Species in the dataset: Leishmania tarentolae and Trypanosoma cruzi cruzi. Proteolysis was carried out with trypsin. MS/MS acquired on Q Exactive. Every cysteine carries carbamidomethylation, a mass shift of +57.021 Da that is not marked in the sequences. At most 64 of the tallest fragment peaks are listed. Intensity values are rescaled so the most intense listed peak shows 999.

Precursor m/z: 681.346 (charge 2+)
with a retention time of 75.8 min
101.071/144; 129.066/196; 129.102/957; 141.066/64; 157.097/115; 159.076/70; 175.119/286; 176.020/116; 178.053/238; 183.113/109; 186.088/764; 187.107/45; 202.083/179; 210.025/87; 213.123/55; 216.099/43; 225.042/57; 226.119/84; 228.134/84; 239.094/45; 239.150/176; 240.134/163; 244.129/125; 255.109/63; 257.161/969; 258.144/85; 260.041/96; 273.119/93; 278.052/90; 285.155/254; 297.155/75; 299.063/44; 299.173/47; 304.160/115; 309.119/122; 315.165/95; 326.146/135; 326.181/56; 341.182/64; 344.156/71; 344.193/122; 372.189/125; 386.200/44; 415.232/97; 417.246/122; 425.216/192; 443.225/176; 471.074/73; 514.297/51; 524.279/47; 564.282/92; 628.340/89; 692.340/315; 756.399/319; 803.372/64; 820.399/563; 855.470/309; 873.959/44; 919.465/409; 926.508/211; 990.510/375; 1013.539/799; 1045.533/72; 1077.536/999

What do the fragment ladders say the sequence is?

Precursor neutral mass is 1360.677 Da (m/z 681.346, charge state 2+).

Beginning at water plus a proton (19.018), read the y ions from the C-terminus:
y1 175.119: +156.101 = R
y2 304.160: +129.041 = E
y3 417.246: +113.086 = L/I
y4 564.282: +147.036 = M(+15.99)
y5 692.340: +128.058 = Q
y6 820.399: +128.059 = Q
y7 919.465: +99.066 = V
y8 990.510: +71.045 = A
y9 1077.536: +87.026 = S
The gap from the last y ion to the whole peptide (MH+) is 284.15, which corresponds to possibly Q + R

b ladder, starting at 1.007 for a proton, read from the N-terminus:
b 129.066: +128.059 = possibly Q, or A + G
b 186.088: +57.022 = G
b 285.155: +99.067 = V
b 372.189: +87.034 = S
b 443.225: +71.036 = A

From these steps alone: <gap 128.059>GVSAVQQM[+15.9949]LER. Read L as L or I.

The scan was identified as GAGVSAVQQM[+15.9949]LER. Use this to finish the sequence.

GA accounts for the 128.059 gap (calc. 128.059).
Total: 1360.677 Da calculated, 1360.677 Da from the precursor.

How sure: confident
Peak assignments: 101.07 a2, 129.07 b2, 129.10 int(GV-28), 141.07 int(SA-18), 157.10 int(GV), 159.08 int(SA), 175.12 y1, 186.09 b3, 187.11 int(VS), 226.12 int(GVS-18), 228.13 int(VQ), 240.13 int(VSA-18), 244.13 int(GVS), 257.16 a4, 258.14 int(VSA), 285.16 b4, 299.17 int(AVQ), 304.16 y2, 315.17 int(AGVS), 344.19 a5, 372.19 b5, 415.23 a6, 417.25 y3, 425.22 b6-18, 443.23 b6, 524.28 b7-18, 564.28 y4, 628.34 y5-64, 692.34 y5, 756.40 y6-64, 803.37 y6-17, 820.40 y6, 855.47 y7-64, 919.47 y7, 926.51 y8-64, 990.51 y8, 1013.54 y9-64, 1077.54 y9